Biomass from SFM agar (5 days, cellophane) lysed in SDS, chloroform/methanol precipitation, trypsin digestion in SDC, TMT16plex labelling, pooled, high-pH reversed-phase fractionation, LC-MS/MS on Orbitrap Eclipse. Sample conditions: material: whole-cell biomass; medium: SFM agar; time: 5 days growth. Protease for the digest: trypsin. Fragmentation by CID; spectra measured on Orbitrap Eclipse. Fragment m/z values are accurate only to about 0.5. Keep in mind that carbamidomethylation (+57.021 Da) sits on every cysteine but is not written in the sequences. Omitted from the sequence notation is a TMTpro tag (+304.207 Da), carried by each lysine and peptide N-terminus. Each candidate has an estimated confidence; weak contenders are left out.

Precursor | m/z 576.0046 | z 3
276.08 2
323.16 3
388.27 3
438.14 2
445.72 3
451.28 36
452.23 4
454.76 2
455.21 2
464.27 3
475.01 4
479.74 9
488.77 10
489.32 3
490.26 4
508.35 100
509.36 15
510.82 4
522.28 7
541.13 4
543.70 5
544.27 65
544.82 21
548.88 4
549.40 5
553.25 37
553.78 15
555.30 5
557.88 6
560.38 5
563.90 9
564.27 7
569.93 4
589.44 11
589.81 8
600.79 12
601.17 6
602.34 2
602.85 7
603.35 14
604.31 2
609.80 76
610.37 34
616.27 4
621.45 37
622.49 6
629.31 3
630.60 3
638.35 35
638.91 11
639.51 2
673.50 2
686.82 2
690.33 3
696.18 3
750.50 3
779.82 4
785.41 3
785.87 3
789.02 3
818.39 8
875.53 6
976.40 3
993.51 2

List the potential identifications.
ANISQGTELGK
Conf.: confident

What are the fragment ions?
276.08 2 ?
323.16 3 ?
388.27 3 ?
438.14 2 ?
445.72 3 ?
451.28 36 y1
452.23 4 y1 iso1
454.76 2 y6^2
455.21 2 ?
464.27 3 ?
475.01 4 ?
479.74 9 b7-H2O^2
488.77 10 b7^2
489.32 3 ?
490.26 4 b2
508.35 100 y2
509.36 15 y2 iso1
510.82 4 ?
522.28 7 ?
541.13 4 ?
543.70 5 ?
544.27 65 b8-H2O^2
544.82 21 ?
548.88 4 ?
549.40 5 ?
553.25 37 b8^2
553.78 15 ?
555.30 5 ?
557.88 6 ?
560.38 5 ?
563.90 9 ?
564.27 7 ?
569.93 4 ?
589.44 11 ?
589.81 8 ?
600.79 12 b9-H2O^2
601.17 6 ?
602.34 2 ?
602.85 7 ?
603.35 14 b3
604.31 2 b3 iso1
609.80 76 b9^2
610.37 34 ?
616.27 4 ?
621.45 37 y3
622.49 6 y3 iso1
629.31 3 ?
630.60 3 ?
638.35 35 b10^2
638.91 11 ?
639.51 2 ?
673.50 2 ?
686.82 2 ?
690.33 3 b4
696.18 3 ?
750.50 3 y4
779.82 4 ?
785.41 3 ?
785.87 3 ?
789.02 3 ?
818.39 8 b5
875.53 6 b6
976.40 3 ?
993.51 2 ?